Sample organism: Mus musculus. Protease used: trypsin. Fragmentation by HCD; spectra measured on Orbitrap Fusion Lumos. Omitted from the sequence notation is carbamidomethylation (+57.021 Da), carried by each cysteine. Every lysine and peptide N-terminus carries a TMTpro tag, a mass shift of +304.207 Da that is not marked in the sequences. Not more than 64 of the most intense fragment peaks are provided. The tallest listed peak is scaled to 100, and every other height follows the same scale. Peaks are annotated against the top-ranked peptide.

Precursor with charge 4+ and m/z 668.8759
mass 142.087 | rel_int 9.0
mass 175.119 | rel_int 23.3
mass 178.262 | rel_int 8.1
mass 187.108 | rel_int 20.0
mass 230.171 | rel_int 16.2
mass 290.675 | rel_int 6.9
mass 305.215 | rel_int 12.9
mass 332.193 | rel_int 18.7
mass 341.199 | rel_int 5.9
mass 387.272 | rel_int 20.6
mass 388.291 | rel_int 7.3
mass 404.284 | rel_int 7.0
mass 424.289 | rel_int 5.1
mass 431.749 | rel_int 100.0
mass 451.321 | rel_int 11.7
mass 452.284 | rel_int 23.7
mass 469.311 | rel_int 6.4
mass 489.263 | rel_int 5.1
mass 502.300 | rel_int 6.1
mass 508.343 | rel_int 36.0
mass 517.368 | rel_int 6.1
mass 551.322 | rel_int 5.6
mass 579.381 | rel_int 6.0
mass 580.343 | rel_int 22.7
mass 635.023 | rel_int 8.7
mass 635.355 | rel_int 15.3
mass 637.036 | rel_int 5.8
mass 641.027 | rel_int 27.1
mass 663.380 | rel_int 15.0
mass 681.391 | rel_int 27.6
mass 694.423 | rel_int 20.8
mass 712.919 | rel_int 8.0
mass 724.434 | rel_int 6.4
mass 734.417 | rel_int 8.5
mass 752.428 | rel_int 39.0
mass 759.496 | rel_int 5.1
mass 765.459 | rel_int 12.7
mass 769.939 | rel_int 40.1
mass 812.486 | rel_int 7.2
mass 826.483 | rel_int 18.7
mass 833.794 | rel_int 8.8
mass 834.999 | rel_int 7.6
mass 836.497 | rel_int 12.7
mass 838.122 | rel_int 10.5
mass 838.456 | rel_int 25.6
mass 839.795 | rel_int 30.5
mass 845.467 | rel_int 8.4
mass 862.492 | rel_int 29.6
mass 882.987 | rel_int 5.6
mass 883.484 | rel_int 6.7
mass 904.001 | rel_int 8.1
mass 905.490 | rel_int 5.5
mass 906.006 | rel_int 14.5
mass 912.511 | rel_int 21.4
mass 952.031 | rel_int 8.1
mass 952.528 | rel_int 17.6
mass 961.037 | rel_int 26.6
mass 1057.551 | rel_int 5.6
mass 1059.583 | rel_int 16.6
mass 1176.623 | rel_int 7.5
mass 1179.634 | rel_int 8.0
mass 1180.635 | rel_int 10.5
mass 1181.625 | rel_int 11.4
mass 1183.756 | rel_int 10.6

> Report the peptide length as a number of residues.
Residues: 18.

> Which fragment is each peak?
175.12 -> y1; 305.22 -> tag ion; 387.27 -> y3; 424.29 -> a1; 431.75 -> y7++; 452.28 -> b1; 489.26 -> y8++; 502.30 -> y4; 580.34 -> b2; 641.03 -> y14+++; 663.38 -> b3-H2O; 681.39 -> b3; 724.43 -> a4; 734.42 -> b4-H2O; 752.43 -> b4; 845.47 -> y7-NH3; 862.49 -> y7; 904.00 -> y13-NH3++; 906.01 -> b11++; 912.51 -> y13++; 952.03 -> y14-H2O++; 952.53 -> y14-NH3++; 961.04 -> y14++; 1057.55 -> y9-NH3

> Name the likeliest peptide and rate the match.
FQTAPPGKYPN[Deamidated]GFRDVLR [confident]

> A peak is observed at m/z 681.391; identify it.
The signal at m/z 681.391 is annotated b3: the first 3 residues (FQT), charge 1+.